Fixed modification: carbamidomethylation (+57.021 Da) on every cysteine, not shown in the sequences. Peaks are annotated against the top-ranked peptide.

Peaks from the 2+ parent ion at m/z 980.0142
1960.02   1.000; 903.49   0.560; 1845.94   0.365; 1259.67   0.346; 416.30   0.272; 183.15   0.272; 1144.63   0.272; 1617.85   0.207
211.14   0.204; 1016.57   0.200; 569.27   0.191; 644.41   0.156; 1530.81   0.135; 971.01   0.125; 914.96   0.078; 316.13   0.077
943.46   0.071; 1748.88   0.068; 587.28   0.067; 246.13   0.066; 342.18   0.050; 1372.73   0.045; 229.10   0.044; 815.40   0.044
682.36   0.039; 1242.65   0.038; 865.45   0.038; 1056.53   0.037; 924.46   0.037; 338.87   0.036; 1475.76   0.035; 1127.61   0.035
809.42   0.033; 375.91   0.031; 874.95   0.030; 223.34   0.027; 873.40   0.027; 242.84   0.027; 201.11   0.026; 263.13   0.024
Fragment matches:
y3 +RLK: 416.30
y5 +ID: 644.41
y8 +GSD: 903.49
y9 +I: 1016.57
y10 +Q: 1144.63
y11 +D: 1259.67
y12 +I: 1372.73
y14 +GT: 1530.81
y15 +S: 1617.85
y15++: 809.42
y16 +M: 1748.88
y16++: 874.95
y17 +P: 1845.94
b2 +LP: 211.14
b3 +M: 342.18
b6 +SGT: 587.28
b8 +ID: 815.40
b9 +Q: 943.46
b10 +I: 1056.53
y10-NH3: 1127.61
y17-NH3++: 914.96
b6-H2O: 569.27
b7-H2O: 682.36
a2: 183.15
prec-H2O++: 971.01
PM-CO internal: 201.11
PM internal: 229.10
PMS internal: 316.13
Hits: {"LPMSGTIDQIGSDIDRLK": "confident"}
Molecular formula: C83H143N23O29S
Precursor error: -0.2 ppm
Share of listed intensity explained: 74%
Bond coverage: 11 of 17
From protein: Luciferase-like monooxygenase family protein (NVIE_023720, A0A060HU45)
Location: 263-280
Observed mass: 1958.014 Da
Stretches of unproven order: G5-T6, G11-D13, I14-D15, R16-K18

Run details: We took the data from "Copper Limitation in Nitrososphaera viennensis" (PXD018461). The sample comes from Nitrososphaera viennensis EN76. Sample details: strain: EN76; material: cells; treatment: copper limitation (TETA chelator); time: 13 days; extract: TRIzol protein extract. Cleavage enzyme: trypsin. MS used: Q Exactive Plus. Fragment m/z values are singly charged equivalents where a charge could be assigned, and as recorded otherwise.